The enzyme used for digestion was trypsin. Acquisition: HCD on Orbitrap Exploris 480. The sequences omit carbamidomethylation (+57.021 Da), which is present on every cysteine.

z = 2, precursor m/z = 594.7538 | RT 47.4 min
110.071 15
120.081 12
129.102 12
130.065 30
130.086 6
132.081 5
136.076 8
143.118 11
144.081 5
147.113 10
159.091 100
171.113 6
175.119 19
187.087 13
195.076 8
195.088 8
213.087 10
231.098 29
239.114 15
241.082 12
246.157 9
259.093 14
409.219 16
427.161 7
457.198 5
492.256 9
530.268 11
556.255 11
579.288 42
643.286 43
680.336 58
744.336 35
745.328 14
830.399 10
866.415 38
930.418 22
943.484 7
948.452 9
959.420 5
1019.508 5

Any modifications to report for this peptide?
Yes. To be listed: oxidation on M6.

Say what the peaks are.
175.119 is y1, 246.157 is y2, 409.219 is y3, 556.255 is y4, 643.286 is y5, 744.336 is y6, 930.418 is y7, 259.093 is b2, 492.256 is y4-CH4SO, 579.288 is y5-CH4SO, 680.336 is y6-CH4SO, 866.415 is y7-CH4SO, 457.198 is y7-NH3²⁺, 241.082 is b2-H2O, 427.161 is b3-H2O, 231.098 is a2, 136.076 is imm Y, 159.091 is imm W

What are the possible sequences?
#1 EEWTSM(+15.99)YAR	confident, 99%

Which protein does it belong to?
Rubrerythrin family protein (GQ588_04790, A0A857DHP0), residues 83 to 91.